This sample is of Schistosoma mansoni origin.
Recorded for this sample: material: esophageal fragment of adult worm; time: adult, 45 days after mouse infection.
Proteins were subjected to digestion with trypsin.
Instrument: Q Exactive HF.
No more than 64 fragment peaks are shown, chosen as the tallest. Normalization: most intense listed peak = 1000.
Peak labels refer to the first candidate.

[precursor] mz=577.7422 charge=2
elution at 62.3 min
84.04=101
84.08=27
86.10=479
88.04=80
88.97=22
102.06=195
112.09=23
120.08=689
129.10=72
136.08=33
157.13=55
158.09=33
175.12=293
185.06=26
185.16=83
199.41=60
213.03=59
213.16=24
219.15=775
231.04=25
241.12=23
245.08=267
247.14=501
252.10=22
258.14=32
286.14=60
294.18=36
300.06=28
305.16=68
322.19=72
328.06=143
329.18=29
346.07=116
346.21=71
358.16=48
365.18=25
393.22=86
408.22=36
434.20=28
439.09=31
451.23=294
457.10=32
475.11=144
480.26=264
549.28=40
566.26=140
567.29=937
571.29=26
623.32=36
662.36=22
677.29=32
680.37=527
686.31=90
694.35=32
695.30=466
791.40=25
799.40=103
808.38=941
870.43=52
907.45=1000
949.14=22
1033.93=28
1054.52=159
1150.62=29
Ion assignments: 175.12 (y1); 322.19 (y2); 393.22 (y3); 480.26 (y4); 567.29 (y5); 680.37 (y6); 231.04 (b2); 346.07 (b3); 475.11 (b4); 158.09 (y1-17); 305.16 (y2-17); 549.28 (y5-18); 662.36 (y6-18); 791.40 (y7-18); 213.03 (b2-18); 328.06 (b3-18); 457.10 (b4-18); 358.16 (int(DEL)); 84.04 (immonium E-18); 86.10 (immonium L/I); 88.04 (immonium D); 102.06 (immonium E); 112.09 (immonium R-17); 120.08 (immonium F)
Best hit: C(+39.99)SDELSSAFR
How sure: 75%
Alternatives: another sequence or form (25%)